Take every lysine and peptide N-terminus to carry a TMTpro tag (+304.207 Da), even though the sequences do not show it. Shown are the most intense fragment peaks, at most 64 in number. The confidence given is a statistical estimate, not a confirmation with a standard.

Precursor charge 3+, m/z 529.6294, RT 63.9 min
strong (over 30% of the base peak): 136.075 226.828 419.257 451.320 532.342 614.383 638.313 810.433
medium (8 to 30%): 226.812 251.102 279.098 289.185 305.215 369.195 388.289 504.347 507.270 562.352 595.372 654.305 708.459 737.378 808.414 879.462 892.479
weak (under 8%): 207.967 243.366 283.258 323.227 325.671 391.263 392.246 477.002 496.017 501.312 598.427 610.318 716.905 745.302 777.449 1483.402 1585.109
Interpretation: NIYDYYK (99%)
Modified residues: only the fixed ones
Backbone bonds with an ion: 6 of 6
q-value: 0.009
Stretches of unproven order: none
Matched peaks: {"451.32": "y1", "136.08": "immonium Y", "810.43": "b4", "419.26": "b1", "532.34": "b2", "614.38": "y2", "305.22": "whole tag", "504.35": "a2", "251.10": "int. YD-CO", "892.48": "y4", "279.10": "int. YD", "391.26": "a1", "777.45": "y3"}

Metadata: The sample was digested using trypsin. Spectrometer: Orbitrap Fusion Lumos.